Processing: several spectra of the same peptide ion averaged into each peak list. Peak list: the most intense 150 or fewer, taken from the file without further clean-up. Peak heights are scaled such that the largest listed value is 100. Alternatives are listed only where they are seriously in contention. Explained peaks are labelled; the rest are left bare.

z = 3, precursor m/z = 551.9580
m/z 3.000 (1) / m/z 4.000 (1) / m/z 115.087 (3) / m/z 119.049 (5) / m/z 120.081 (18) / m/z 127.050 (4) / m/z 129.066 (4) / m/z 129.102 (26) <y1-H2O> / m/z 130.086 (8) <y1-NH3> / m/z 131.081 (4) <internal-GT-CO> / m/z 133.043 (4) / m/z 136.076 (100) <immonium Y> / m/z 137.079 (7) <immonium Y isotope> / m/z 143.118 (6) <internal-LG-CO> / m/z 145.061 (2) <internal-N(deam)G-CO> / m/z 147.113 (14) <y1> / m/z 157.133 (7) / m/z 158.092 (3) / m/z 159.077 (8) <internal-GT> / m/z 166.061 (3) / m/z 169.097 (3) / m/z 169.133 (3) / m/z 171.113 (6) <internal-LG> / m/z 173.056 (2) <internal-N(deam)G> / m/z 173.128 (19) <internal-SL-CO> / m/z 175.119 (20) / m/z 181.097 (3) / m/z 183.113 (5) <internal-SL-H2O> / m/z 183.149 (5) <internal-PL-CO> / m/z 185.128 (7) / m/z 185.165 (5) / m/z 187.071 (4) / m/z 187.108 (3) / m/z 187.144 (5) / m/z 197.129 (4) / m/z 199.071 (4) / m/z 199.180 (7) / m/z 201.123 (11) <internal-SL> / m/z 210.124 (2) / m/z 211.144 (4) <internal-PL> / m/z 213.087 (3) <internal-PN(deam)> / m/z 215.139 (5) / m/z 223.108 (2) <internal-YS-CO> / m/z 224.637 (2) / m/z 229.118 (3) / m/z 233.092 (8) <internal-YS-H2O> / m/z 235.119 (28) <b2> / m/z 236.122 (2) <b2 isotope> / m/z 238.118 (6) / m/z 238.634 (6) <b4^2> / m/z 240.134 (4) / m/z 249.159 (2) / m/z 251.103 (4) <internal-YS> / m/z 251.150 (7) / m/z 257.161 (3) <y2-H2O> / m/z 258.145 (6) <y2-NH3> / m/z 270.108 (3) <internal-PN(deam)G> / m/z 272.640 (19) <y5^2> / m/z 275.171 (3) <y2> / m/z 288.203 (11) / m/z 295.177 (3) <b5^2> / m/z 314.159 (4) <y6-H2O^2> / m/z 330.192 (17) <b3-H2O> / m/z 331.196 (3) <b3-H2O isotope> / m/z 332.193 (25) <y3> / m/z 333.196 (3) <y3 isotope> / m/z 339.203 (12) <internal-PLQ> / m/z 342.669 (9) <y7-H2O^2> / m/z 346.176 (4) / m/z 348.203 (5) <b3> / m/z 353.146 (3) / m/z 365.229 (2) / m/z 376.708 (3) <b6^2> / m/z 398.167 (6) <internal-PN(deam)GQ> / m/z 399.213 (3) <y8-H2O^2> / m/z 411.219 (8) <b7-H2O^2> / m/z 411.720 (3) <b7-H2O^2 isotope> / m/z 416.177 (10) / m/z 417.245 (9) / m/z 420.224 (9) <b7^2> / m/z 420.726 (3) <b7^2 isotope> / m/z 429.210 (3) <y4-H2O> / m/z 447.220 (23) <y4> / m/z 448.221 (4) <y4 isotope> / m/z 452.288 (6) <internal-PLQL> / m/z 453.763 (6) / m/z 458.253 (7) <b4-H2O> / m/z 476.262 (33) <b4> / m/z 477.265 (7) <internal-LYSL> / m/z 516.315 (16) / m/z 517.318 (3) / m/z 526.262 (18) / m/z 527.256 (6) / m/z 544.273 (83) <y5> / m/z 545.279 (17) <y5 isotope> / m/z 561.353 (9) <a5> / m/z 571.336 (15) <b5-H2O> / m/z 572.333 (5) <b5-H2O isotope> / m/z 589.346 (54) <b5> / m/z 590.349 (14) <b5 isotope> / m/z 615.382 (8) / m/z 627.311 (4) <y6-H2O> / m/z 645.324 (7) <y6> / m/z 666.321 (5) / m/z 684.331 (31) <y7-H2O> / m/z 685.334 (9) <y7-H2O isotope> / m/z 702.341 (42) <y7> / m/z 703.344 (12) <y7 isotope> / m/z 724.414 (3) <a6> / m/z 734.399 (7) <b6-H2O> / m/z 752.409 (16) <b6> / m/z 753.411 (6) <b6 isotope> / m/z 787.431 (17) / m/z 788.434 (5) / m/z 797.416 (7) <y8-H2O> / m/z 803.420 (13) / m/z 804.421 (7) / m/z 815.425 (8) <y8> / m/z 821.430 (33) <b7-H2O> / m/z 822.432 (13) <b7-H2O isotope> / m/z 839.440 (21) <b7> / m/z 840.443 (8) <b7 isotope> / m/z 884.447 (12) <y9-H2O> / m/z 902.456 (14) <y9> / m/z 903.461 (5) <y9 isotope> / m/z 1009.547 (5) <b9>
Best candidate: HPLQLYSLGTPN(deam)GQK
Probability correct: 99%
Could also be: none in contention
Chemical formula: C74H116N20O23
Share of listed intensity explained: 77%
Cleavages seen: 13 of 14
Protein's organism: Escherichia coli

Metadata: The sample was obtained from Escherichia coli. Fragmentation used: HCD.